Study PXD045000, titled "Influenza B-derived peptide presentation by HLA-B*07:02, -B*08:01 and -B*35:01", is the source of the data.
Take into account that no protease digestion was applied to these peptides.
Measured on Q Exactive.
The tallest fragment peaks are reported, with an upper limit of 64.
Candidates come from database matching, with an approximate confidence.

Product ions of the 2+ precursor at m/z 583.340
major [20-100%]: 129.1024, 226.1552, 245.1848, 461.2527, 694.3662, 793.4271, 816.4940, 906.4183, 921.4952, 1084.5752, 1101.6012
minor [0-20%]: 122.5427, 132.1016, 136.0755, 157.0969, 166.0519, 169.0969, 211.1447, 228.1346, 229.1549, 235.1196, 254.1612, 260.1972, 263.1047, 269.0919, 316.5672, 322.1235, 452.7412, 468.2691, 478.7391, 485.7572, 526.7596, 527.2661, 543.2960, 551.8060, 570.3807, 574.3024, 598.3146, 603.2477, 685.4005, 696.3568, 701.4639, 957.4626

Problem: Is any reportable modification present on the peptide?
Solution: No, nothing to report.

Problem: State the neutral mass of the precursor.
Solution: Neutral mass = 2 × (m/z − 1.00728) = 1164.665 Da.

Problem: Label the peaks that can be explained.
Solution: [(132.1016, "y1 +L"), (245.1848, "y2 +L"), (226.1552, "b2 +KP"), (694.3662, "b6"), (793.4271, "b7 +V"), (921.4952, "b8 +Q"), (461.2527, "b8++"), (452.7412, "b8-NH3++"), (169.0969, "PA internal"), (228.1346, "VQ internal"), (235.1196, "PH internal"), (136.0755, "Imm-Y")]

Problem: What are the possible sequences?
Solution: KPHPAYVQLL
Confidence: 99%

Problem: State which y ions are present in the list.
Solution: y1 and y2.